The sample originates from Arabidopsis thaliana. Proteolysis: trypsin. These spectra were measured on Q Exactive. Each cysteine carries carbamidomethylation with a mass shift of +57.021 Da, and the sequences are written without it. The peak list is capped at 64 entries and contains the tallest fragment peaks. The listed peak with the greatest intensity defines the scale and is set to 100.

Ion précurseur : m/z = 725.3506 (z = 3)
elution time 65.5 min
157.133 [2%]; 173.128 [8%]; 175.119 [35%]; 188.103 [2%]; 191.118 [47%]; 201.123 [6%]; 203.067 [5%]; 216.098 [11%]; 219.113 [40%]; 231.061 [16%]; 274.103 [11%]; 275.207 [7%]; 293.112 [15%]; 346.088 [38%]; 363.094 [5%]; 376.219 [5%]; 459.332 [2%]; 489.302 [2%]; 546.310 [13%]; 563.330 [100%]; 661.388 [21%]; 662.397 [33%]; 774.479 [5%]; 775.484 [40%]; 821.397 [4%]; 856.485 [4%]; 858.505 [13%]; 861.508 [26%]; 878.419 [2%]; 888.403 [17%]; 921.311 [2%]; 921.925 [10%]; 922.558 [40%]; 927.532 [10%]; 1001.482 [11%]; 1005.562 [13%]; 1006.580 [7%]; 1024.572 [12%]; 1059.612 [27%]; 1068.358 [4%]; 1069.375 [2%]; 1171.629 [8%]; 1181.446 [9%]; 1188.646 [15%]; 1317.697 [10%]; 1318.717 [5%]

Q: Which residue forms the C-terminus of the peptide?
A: Arginine, R.

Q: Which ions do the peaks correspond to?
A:
y1 +R	175.119
y4 +PYK	563.330
y5 +V	662.397
y6 +L	775.484
y7 +F	922.558
y8 +H	1059.612
y9 +E	1188.646
y10 +E	1317.697
y13++ +DCY	878.419
y14++ +S	921.925
b2 +FA	219.113
y4-NH3	546.310
y9-NH3	1171.629
a2	191.118
int. LS-CO	173.128
int. LS	201.123
int. SD	203.067
int. YE	293.112
int. SDC	363.094

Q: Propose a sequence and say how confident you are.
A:
  FALSDCYEEHFLVPYKR, probability 99%
Looks chimeric with: NTVNSKDEIFYSISDALKK [z=3] - b2 216.098, y2 275.207, y4 459.332, y6 661.388, y8 861.508, b8 888.403, y9 1024.572